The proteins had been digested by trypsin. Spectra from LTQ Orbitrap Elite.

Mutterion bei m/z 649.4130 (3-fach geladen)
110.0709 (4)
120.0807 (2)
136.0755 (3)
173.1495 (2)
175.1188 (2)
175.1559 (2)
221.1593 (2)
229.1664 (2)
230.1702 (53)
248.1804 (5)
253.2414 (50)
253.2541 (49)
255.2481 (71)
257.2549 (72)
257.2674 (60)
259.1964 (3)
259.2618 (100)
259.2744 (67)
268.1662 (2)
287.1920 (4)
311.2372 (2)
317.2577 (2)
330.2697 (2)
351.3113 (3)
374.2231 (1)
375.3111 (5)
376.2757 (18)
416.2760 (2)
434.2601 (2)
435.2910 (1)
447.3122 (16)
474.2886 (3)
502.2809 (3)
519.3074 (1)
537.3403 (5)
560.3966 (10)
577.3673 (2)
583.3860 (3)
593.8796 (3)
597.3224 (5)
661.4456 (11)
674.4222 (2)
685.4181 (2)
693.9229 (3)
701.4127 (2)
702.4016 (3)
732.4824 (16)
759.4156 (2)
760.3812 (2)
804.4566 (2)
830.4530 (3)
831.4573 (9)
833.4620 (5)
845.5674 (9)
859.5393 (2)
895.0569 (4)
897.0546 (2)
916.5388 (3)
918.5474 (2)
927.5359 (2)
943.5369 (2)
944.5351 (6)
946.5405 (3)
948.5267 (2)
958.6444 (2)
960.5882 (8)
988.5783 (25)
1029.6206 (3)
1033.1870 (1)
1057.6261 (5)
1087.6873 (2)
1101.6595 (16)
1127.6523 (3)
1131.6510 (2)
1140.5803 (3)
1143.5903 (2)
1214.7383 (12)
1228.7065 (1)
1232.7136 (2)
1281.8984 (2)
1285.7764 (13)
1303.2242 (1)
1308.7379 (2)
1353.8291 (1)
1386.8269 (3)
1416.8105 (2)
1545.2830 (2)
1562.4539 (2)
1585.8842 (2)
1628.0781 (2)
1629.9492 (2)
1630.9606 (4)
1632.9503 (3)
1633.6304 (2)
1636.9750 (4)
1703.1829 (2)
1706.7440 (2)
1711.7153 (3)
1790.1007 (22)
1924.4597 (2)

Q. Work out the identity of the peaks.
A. y1 (376.2757) | y2 (447.3122) | y3 (560.3966) | y4 (661.4456) | y5 (732.4824) | y6 (845.5674) | y7 (958.6444) | y8 (1087.6873) | b1 (287.1920) | b2 (374.2231) | b3 (502.2809) | b4 (859.5393) | b5 (988.5783) | b6 (1101.6595) | b7 (1214.7383) | b8 (1285.7764) | b9 (1386.8269) | b9++ (693.9229) | b9-NH3++ (685.4181) | a1 (259.1964) | a3 (474.2886) | a5 (960.5882) | tag ion (230.1702)

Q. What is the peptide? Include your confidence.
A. (tmt)-GSQK(tmt)ELLATIAK(tmt)
Confidence: near certain

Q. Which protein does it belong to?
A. ATP synthase subunit alpha (MGAL_10B056553, A0A8B6CRC1), residues 515 to 526.

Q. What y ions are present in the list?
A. y1, y2, y3, y4, y5, y6, y7 and y8.

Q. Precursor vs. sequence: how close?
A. Calculated m/z: 649.4133; error: -0.5 ppm.

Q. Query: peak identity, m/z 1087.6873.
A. The annotation at m/z 1087.6873 is y8, which stands for the last 8 residues (ELLATIAK), charge 1+.